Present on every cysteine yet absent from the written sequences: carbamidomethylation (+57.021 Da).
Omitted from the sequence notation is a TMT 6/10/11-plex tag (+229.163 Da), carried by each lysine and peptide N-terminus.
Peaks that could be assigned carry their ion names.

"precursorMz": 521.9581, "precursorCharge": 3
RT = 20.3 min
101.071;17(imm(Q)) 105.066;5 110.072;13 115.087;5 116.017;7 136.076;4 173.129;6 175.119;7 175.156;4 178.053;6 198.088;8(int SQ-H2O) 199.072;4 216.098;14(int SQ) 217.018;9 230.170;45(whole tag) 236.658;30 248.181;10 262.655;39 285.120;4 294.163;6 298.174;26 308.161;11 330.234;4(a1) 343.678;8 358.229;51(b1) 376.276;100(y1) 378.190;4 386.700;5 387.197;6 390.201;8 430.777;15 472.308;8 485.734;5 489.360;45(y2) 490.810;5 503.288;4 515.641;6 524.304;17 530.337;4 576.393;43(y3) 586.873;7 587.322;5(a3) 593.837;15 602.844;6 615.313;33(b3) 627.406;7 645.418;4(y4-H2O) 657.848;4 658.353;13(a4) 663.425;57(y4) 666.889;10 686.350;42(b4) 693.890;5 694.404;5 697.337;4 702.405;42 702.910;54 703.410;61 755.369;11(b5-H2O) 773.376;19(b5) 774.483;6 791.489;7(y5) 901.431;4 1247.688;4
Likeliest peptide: QPCASQSSLK (99%)
Elemental formula: C60[13C]8H116N16[15N]2O21S
Monoisotopic mass: 1562.8492 Da
Precursor mass error: +2.1 ppm
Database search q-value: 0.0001
Species: Rattus norvegicus
Neutral mass: 1562.852 Da
Order taken from the database: P2-C3

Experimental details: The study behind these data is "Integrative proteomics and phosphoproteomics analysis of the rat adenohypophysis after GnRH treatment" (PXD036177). Sample from Rattus norvegicus. Conditions of this sample: material: adenohypophysis; multiplexed conditions: negative control and GnRH (gonadorelin) treated. Protease for the digest: trypsin. Recorded with HCD fragmentation (instrument: Q Exactive HF).